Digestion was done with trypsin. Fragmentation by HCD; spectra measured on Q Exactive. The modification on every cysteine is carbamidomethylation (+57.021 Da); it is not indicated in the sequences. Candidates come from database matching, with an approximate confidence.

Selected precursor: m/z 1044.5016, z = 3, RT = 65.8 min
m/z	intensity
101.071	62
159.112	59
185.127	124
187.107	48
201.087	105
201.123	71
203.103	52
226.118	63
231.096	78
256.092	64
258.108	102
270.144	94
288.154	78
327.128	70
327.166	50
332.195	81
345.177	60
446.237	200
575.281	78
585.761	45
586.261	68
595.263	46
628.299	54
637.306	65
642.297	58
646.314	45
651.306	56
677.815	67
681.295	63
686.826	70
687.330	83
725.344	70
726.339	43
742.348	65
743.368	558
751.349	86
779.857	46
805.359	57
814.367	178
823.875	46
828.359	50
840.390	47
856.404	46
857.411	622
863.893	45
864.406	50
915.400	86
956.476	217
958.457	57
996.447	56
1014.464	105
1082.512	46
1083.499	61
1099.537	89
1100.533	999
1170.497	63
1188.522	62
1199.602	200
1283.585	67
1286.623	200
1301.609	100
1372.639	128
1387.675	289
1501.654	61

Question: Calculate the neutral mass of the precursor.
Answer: 3130.483 Da. Working: subtract the proton mass 1.00728 from the m/z, then multiply by 3.

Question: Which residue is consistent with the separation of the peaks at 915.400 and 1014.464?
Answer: The difference is 99.064, which corresponds to valine (V), residue mass 99.068.

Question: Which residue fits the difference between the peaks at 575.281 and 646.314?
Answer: The separation is 71.033, consistent with alanine (A) at residue mass 71.037.

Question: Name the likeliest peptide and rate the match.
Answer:
* TEQGGAHFSVSSLAEGSVTSVGSVNPAENFR(+10): 99%

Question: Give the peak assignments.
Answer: 185.127 -> y1, 332.195 -> y2, 446.237 -> y3, 575.281 -> y4, 646.314 -> y5, 743.368 -> y6, 857.411 -> y7, 956.476 -> y8, 1100.533 -> y10, 1199.602 -> y11, 1286.623 -> y12, 1387.675 -> y13, 231.096 -> b2, 681.295 -> b7, 828.359 -> b8, 915.400 -> b9, 1014.464 -> b10, 1188.522 -> b12, 1301.609 -> b13, 651.306 -> b13 2+, 1372.639 -> b14, 686.826 -> b14 2+, 751.349 -> b15 2+, 779.857 -> b16 2+, 628.299 -> y5-H2O, 726.339 -> y6-NH3, 840.390 -> y7-NH3, 1082.512 -> y10-H2O, 996.447 -> b10-H2O, 585.761 -> b12-H2O 2+, 586.261 -> b12-NH3 2+, 1283.585 -> b13-H2O, 642.297 -> b13-H2O 2+, 677.815 -> b14-H2O 2+, 742.348 -> b15-H2O 2+, 814.367 -> b17-H2O 2+, 863.893 -> b18-H2O 2+, 864.406 -> b18-NH3 2+, 203.103 -> a2, 159.112 -> int. SV-CO, 187.107 -> int. SV, 201.087 -> int. AE, 201.123 -> int. SL, 258.108 -> int. EQ, 270.144 -> int. SSL-H2O, 288.154 -> int. SSL, 345.177 -> int. GSVT, 101.071 -> immonium Q, 687.330 -> b14 2+ isotope

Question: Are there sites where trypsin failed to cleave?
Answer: No site was missed.

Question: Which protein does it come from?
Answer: X-ray repair cross-complementing protein 5 (XRCC5, P13010), residues 569 to 599.

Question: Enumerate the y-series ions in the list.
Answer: y1, y2, y3, y4, y5, y6, y7, y8, y10, y11, y12 and y13.

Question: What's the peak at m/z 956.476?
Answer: The peak at m/z 956.476 is the ion y8, which here means the last 8 residues (VNPAENFR), charge 1+.